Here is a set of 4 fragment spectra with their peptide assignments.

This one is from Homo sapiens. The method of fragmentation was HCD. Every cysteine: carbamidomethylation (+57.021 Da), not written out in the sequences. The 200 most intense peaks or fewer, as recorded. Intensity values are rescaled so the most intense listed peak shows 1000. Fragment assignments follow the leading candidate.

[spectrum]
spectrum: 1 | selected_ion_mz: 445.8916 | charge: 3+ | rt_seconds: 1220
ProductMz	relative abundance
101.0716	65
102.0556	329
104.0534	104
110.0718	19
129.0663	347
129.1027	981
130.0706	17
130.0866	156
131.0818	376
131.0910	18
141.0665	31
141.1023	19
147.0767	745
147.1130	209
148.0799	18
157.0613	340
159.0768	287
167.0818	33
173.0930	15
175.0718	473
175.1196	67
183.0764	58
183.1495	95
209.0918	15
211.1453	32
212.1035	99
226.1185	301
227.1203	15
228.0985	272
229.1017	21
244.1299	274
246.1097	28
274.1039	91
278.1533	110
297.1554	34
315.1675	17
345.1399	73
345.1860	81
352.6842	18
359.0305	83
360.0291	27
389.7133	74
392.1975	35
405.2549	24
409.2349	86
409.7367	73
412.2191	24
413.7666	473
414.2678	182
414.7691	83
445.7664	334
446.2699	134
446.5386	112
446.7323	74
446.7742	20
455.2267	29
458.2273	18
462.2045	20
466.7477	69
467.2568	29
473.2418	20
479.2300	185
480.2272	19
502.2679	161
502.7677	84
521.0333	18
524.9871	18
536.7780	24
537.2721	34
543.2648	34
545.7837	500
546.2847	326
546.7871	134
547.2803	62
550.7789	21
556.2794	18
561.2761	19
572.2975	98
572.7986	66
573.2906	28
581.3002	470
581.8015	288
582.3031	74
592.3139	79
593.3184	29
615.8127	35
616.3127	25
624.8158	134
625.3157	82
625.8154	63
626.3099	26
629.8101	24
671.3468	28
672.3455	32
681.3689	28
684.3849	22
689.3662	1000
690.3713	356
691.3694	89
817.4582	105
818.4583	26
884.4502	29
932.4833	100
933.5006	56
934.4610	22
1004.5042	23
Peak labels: y1 +K at 147.1130, y2 +M at 278.1533, y3 +N at 392.1975, y4 +S at 479.2300, y5 +L at 592.3139, y6 +P at 689.3662, y6++ at 345.1860, y7 +K at 817.4582, y7++ at 409.2349, y8 +D at 932.4833, y8++ at 466.7477, y9++ +A at 502.2679, y10++ +S at 545.7837, y11++ +A at 581.3002, y12++ +S at 624.8158, b2 +SS at 175.0718, b3 +A at 246.1097, y1-H2O at 129.1027, y1-NH3 at 130.0866, y4-NH3 at 462.2045, y6-NH3 at 672.3455, y10-H2O++ at 536.7780, y10-NH3++ at 537.2721, y11-H2O++ at 572.2975, y12-H2O++ at 615.8127, b2-H2O at 157.0613, b3-H2O at 228.0985, a2 at 147.0767, internal-SA-CO at 131.0818, internal-SA-H2O at 141.0665, internal-SA at 159.0768, internal-PL-CO at 183.1495, internal-PL at 211.1453, internal-DK at 244.1299, internal-SAD at 274.1039, internal-ADK at 315.1675, internal-ASAD at 345.1399, internal-ADKP at 412.2191, immonium M at 104.0534, y1-NH3 iso1 at 131.0910, a2 iso1 at 148.0799, b3-H2O iso1 at 229.1017, y7++ iso1 at 409.7367, y9++ iso1 at 502.7677, y10++ iso1 at 546.2847, y10++ iso2 at 546.7871, y11-H2O++ iso1 at 572.7986, y11++ iso1 at 581.8015, y11++ iso2 at 582.3031, y5 iso1 at 593.3184, y12-H2O++ iso1 at 616.3127, y12++ iso1 at 625.3157, y12++ iso2 at 625.8154, y6 iso1 at 690.3713, y6 iso2 at 691.3694, y7 iso1 at 818.4583
Hits:
1. SSASADKPLSNMK 0.99

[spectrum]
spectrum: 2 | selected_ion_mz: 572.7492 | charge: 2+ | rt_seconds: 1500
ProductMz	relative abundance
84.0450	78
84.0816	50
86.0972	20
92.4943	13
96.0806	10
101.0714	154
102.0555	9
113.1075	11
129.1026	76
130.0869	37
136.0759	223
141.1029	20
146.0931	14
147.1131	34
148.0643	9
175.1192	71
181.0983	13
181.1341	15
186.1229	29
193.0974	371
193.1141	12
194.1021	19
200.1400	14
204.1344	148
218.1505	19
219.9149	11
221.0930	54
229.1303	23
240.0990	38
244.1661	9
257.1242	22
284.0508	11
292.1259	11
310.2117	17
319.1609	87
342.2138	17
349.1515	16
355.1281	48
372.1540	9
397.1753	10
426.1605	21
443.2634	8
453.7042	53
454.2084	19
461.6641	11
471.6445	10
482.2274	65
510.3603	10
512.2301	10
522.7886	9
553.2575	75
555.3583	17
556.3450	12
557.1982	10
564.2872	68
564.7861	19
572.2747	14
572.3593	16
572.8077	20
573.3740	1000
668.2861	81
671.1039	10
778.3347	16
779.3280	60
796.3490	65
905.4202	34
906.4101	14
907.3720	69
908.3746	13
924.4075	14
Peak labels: y1 +K at 147.1131, y2 +G at 204.1344, y3 +D at 319.1609, y4 +Y at 482.2274, y5 +A at 553.2575, y6 +D at 668.2861, y7 +Q at 796.3490, y8 +Q at 924.4075, b2 +GY at 221.0930, b3 +Q at 349.1515, y1-H2O at 129.1026, y1-NH3 at 130.0869, y2-H2O at 186.1229, y7-H2O at 778.3347, y7-NH3 at 779.3280, y8-NH3 at 907.3720, y8-H2O++ at 453.7042, a2 at 193.0974, internal-QQ-CO at 229.1303, internal-QQ at 257.1242, internal-QQD at 372.1540, immonium Q-NH3 at 84.0450, immonium K-NH3 at 84.0816, immonium Q at 101.0714, immonium Y at 136.0759, a2 iso1 at 194.1021, y8-H2O++ iso1 at 454.2084, y8-NH3 iso1 at 908.3746
Hits:
1. GYQQDAYDGK 0.99

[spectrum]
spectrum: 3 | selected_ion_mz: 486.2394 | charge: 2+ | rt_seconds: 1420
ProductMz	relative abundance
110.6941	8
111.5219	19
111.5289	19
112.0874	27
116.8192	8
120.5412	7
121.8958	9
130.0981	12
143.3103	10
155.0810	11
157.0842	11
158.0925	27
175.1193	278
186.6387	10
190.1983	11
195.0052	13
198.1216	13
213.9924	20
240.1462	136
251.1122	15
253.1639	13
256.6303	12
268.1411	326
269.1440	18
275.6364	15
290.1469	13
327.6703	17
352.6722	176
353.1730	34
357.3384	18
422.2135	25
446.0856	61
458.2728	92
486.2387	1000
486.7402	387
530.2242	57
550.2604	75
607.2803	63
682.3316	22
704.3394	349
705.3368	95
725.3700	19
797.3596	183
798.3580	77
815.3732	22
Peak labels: y1 +R at 175.1193, y2 +D at 290.1469, y4 +PY at 550.2604, y4++ at 275.6364, y5 +G at 607.2803, y6 +P at 704.3394, y6++ at 352.6722, b2 +[Gln->pyro-Glu]-QR at 268.1411, b4 +PG at 422.2135, b6 +PY at 682.3316, b7 +D at 797.3596, y1-NH3 at 158.0925, b2-NH3 at 251.1122, a2 at 240.1462, precursor++ at 486.2387, internal-PG at 155.0810, internal-PGPYD at 530.2242, immonium R-NH3 at 112.0874, b2 iso1 at 269.1440, y6++ iso1 at 353.1730, precursor++ iso1 at 486.7402, y6 iso1 at 705.3368, b7 iso1 at 798.3580
Hits:
1. [Gln->pyro-Glu]-QRPGPYDR 0.99

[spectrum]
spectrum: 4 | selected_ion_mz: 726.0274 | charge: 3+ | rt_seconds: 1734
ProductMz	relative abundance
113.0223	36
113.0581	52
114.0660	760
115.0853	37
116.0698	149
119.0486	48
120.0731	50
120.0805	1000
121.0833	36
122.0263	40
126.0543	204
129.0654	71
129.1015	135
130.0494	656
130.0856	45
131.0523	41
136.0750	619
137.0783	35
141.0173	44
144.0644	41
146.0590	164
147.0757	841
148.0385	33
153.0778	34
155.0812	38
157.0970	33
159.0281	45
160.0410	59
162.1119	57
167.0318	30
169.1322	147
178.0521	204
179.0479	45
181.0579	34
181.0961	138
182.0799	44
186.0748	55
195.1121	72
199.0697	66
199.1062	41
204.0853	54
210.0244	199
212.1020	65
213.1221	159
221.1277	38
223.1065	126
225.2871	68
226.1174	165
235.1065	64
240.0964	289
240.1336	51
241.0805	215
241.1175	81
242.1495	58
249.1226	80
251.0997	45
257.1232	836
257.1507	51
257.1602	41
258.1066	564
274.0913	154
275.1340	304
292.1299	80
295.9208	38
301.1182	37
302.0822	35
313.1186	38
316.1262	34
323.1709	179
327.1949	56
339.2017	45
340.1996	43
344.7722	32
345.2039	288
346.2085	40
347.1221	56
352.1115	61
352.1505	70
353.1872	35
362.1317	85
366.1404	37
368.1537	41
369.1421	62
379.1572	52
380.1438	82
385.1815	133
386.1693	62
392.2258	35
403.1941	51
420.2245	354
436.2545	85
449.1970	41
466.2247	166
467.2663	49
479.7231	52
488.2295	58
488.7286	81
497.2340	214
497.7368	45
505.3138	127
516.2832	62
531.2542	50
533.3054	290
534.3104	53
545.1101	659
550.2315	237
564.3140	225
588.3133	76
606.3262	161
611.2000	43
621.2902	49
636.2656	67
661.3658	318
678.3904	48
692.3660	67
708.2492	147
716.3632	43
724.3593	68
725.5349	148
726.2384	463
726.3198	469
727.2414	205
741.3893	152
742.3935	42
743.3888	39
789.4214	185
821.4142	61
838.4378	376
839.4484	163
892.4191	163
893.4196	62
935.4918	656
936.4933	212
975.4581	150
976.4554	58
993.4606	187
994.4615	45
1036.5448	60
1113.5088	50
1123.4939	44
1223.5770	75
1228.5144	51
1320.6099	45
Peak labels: y1 +Q at 147.0757, y2 +Q at 275.1340, y3 +Q at 403.1941, y4 +L at 516.2832, y6 +PQ at 741.3893, y7 +P at 838.4378, y8 +P at 935.4918, y9 +T at 1036.5448, b1 +[Acetyl]-S at 130.0494, b3 +SY at 380.1438, b5 +QQ at 636.2656, b7 +KQ at 892.4191, b8 +T at 993.4606, b8++ at 497.2340, b10++ +FT at 621.2902, y1-H2O at 129.0654, y2-H2O at 257.1232, y2-NH3 at 258.1066, y3-H2O at 385.1815, y3-NH3 at 386.1693, y6-NH3 at 724.3593, y7-NH3 at 821.4142, b2-H2O at 199.0697, b3-H2O at 362.1317, b8-H2O at 975.4581, b8-H2O++ at 488.2295, b9-NH3 at 1123.4939, b10-H2O at 1223.5770, b11-H2O at 1320.6099, a3 at 352.1505, internal-TP-H2O at 181.0961, internal-PP at 195.1121, internal-TP at 199.1062, internal-TF-CO at 221.1277, internal-SY-CO at 223.1065, internal-PQ at 226.1174, internal-QL at 242.1495, internal-TF at 249.1226, internal-SY at 251.0997, internal-QK at 257.1602, internal-YQ at 292.1299, internal-PPQ at 323.1709, internal-PQL at 339.2017, internal-SYQ at 379.1572, internal-PPPQ at 420.2245, internal-PPQL at 436.2545, internal-PPPQL at 533.3054, internal-PPQLQ at 564.3140, internal-PPPQLQ at 661.3658, internal-PPQLQQ at 692.3660, immonium F at 120.0805, immonium Y at 136.0750, immonium F iso1 at 121.0833, b1 iso1 at 131.0523, immonium Y iso1 at 137.0783, b8++ iso1 at 497.7368, internal-PPPQL iso1 at 534.3104, y6 iso1 at 742.3935, y7 iso1 at 839.4484, b7 iso1 at 893.4196, y8 iso1 at 936.4933, b8-H2O iso1 at 976.4554, b8 iso1 at 994.4615
Hits:
1. [Acetyl]-SSYQQKQTFTPPPQLQQQ 0.99